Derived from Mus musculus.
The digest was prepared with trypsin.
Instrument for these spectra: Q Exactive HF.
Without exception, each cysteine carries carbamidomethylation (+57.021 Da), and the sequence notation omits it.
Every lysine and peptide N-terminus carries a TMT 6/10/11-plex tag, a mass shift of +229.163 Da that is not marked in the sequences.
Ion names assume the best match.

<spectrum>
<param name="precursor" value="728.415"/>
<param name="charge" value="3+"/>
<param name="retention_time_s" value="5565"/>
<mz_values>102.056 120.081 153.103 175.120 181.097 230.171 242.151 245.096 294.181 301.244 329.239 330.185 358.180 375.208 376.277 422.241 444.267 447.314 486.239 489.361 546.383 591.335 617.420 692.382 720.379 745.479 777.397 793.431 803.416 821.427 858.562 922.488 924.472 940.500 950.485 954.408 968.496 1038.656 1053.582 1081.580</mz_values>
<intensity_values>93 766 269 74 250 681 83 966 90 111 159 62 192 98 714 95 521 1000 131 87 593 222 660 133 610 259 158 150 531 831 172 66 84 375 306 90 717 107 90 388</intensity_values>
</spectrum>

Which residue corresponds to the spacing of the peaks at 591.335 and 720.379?
The peaks are 129.044 apart, matching glutamate (E) with residue mass 129.043.

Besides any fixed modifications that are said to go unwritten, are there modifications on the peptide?
Yes, list oxidation on M9.

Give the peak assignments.
376.277 is y1 | 447.314 is y2 | 546.383 is y3 | 617.420 is y4 | 745.479 is y5 | 858.562 is y6 | 329.239 is b1 | 444.267 is b2 | 591.335 is b3 | 720.379 is b4 | 821.427 is b5 | 968.496 is b6 | 1081.580 is b7 | 1038.656 is y8-CH4SO | 803.416 is b5-H2O | 950.485 is b6-H2O | 301.244 is a1 | 692.382 is a4 | 793.431 is a5 | 940.500 is a6 | 1053.582 is a7 | 242.151 is internal LQ | 245.096 is internal PM(+15.99) | 358.180 is internal LPM(+15.99) | 486.239 is internal PM(+15.99)LQ | 102.056 is immonium E | 120.081 is immonium F | 230.171 is whole tag

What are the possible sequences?
VDFETFLPM(+15.99)LQAVAK
Estimated confidence: 99%
Alternative assignments: none

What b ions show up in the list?
b1, b2, b3, b4, b5, b6 and b7.

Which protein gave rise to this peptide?
Myosin light chain 6B (Myl6b, Q8CI43), residues 121 to 135.

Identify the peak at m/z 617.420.
m/z 617.420 corresponds to y4, i.e. the last 4 residues (AVAK), charge 1+.